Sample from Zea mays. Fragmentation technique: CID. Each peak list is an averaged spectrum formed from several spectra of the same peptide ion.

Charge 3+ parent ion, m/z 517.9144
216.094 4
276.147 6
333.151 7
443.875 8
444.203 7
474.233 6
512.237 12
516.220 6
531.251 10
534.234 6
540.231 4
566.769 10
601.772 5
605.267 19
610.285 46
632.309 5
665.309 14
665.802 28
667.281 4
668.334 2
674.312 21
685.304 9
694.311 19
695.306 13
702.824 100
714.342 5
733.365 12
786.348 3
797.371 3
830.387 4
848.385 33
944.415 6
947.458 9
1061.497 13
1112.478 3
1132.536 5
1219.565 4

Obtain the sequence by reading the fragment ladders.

The neutral mass calculated from the precursor m/z 517.9144 and charge 3+ is 1550.721 Da.

y fragments, read from the C-terminus, starting with one water and one proton (19.018):
y2 276.147: +257.129 = maybe A + W, or E + K, or R + T; order not shown
y4 534.234: +258.087 = a mass that would fit E + E
y6 733.365: +199.131 = maybe A + K; order not shown
y7 848.385: +115.020 = D
y9 1061.497: +213.112 = maybe G + R, or N + V; order not shown
y10 1132.536: +71.039 = A
y11 1219.565: +87.029 = S
How far from the last y ion to MH+? 332.16 = an unassigned stretch

For the b series, read from the N-terminus and start from a proton (1.007):
b 333.151: +332.144 = an unassigned stretch
b 605.267: +272.116 = an unassigned stretch
b 947.458: +342.191 = maybe R + W; order not shown

Joining the ladders at b 605.267 and y 1061.497: 114.03 = N
Joining the ladders at b 605.267 and y 848.385: 99.08 = V
Joining the ladders at b 947.458 and y 733.365: 128.09 = K
Joining the ladders at b 947.458 and y 534.234: 71.04 = A

Sequence with mass gaps: (332.144 Da)SANVDKA(258.087 Da)(257.129 Da).

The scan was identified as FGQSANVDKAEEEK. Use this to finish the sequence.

Gap 332.144 -> FGQ (332.148)
Gap 258.087 -> EE (258.085)
Gap 257.129 -> EK (257.138)
Peptide mass: 1550.721 Da (calculated).

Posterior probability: 99%
Annotated peaks:
  276.147 y(2)
  534.234 y(4)
  733.365 y(6)
  848.385 y(7)
  1061.497 y(9)
  531.251 y(9)(2+)
  1132.536 y(10)
  566.769 y(10)(2+)
  1219.565 y(11)
  610.285 y(11)(2+)
  674.312 y(12)(2+)
  702.824 y(13)(2+)
  333.151 b(3)
  605.267 b(6)
  947.458 b(9)
  474.233 b(9)(2+)
  516.220 y(4)-18
  830.387 y(7)-18
  601.772 y(11)-17(2+)
  665.309 y(12)-18(2+)
  665.802 y(12)-17(2+)
  694.311 b(13)-18(2+)
  512.237 precursor-17(3+)
  216.094 int QS
  444.203 int DKAE